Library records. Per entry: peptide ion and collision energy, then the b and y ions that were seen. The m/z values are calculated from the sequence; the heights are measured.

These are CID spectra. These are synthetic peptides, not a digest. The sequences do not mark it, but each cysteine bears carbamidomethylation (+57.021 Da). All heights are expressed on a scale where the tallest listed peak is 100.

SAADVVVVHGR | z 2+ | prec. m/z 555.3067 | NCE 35
    {159.0764, 1} <b2>
    {175.1190, 5} <y1>
    {230.1135, 4} <b3>
    {232.1404, 12} <y2>
    {284.1717, 3} <y5^2>
    {333.7059, 2} <y6^2>
    {345.1405, 21} <b4>
    {369.1993, 40} <y3>
    {383.2401, 7} <y7^2>
    {440.7536, 14} <y8^2>
    {444.2089, 28} <b5>
    {468.2509, 51} <b10^2>
    {468.2677, 51} <y4>
    {476.2722, 44} <y9^2>
    {511.7907, 10} <y10^2>
    {543.2773, 22} <b6>
    {567.3362, 72} <y5>
    {642.3457, 13} <b7>
    {666.4045, 100} <y6>
    {741.4141, 6} <b8>
    {765.4730, 21} <y7>
    {878.4730, 12} <b9>
    {880.4999, 11} <y8>
    {935.4945, 6} <b10>
    {951.5370, 5} <y9>
    {1022.5742, 1} <y10>

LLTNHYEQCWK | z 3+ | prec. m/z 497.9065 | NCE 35
    {147.1128, 1} <y1>
    {167.0997, 1} <y2^2>
    {227.1754, 7} <b2>
    {247.1150, 1} <y3^2>
    {290.1661, 1} <b5^2>
    {311.1443, 1} <y4^2>
    {328.2231, 1} <b3>
    {333.1921, 1} <y2>
    {371.6978, 1} <b6^2>
    {375.6656, 1} <y5^2>
    {436.2191, 1} <b7^2>
    {442.2660, 1} <b4>
    {457.1973, 1} <y6^2>
    {493.2228, 1} <y3>
    {500.2484, 1} <b8^2>
    {525.7267, 2} <y7^2>
    {579.3250, 1} <b5>
    {580.2637, 1} <b9^2>
    {582.7482, 2} <y8^2>
    {621.2814, 1} <y4>
    {633.2720, 100} <y9^2>
    {673.3033, 1} <b10^2>
    {689.8141, 10} <y10^2>
    {742.3882, 1} <b6>
    {750.3239, 1} <y5>
    {871.4308, 1} <b7>
    {913.3873, 1} <y6>
    {999.4894, 1} <b8>
    {1050.4462, 1} <y7>
    {1159.5200, 1} <b9>
    {1164.4891, 1} <y8>

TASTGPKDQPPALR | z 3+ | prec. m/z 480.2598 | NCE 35
    {144.6051, 1} <y2^2>
    {173.0921, 9} <b2>
    {175.1190, 1} <y1>
    {180.1237, 1} <y3^2>
    {228.6501, 1} <y4^2>
    {260.1241, 1} <b3>
    {277.1765, 17} <y5^2>
    {288.2030, 1} <y2>
    {322.1741, 1} <b7^2>
    {341.2057, 1} <y6^2>
    {359.2401, 1} <y3>
    {361.1718, 1} <b4>
    {379.6876, 4} <b8^2>
    {398.7192, 1} <y7^2>
    {418.1932, 2} <b5>
    {443.7169, 10} <b9^2>
    {456.2929, 16} <y4>
    {462.7667, 22} <y8^2>
    {492.2433, 2} <b10^2>
    {511.2931, 9} <y9^2>
    {515.2460, 1} <b6>
    {539.8038, 10} <y10^2>
    {540.7697, 8} <b11^2>
    {553.3456, 15} <y5>
    {576.2882, 1} <b12^2>
    {590.3276, 17} <y11^2>
    {632.8303, 1} <b13^2>
    {633.8437, 100} <y12^2>
    {643.3409, 1} <b7>
    {669.3622, 3} <y13^2>
    {681.4042, 1} <y6>
    {758.3679, 1} <b8>
    {796.4312, 1} <y7>
    {886.4265, 5} <b9>
    {924.5261, 1} <y8>
    {1021.5789, 1} <y9>
    {1078.6003, 1} <y10>